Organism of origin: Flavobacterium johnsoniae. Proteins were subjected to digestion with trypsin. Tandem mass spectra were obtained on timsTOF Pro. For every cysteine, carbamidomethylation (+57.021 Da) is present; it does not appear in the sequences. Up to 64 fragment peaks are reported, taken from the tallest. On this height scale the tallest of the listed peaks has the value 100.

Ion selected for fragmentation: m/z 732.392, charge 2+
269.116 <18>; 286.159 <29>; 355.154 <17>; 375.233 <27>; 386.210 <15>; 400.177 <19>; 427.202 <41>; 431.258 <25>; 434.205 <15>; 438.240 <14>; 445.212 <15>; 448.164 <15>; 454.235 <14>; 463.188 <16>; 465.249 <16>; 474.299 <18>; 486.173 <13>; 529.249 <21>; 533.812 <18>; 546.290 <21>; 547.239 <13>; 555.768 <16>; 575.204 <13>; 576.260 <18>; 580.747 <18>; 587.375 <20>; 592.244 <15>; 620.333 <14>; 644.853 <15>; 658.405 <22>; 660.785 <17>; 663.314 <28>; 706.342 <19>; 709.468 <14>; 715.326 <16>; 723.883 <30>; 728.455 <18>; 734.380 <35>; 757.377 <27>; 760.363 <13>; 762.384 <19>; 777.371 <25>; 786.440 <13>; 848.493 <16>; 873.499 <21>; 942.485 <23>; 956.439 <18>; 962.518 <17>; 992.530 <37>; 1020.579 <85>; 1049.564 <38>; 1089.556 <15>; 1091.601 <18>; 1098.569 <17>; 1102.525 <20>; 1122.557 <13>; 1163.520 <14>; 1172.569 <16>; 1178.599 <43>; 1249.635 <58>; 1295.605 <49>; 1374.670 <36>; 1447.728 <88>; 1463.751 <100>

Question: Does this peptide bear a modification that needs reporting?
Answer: No, there is none to report.

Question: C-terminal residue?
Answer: Lysine [K].

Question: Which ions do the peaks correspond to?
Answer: {"y4": 474.299, "y5": 587.375, "y7": 848.493, "y8": 962.518, "y9": 1049.564, "y10": 1178.599, "y11": 1249.635, "b10": 1089.556, "prec-17^2": 723.883}

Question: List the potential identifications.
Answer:
1) TIAESNNFIVLDK (almost certain, 99%)

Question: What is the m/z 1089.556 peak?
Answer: m/z 1089.556 = b10; the first 10 residues (TIAESNNFIV), charge 1+.

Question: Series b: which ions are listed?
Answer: b10.

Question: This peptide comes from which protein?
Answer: Type I restriction enzyme endonuclease subunit (Fjoh_4396, A5FBL4), residues 9 to 21.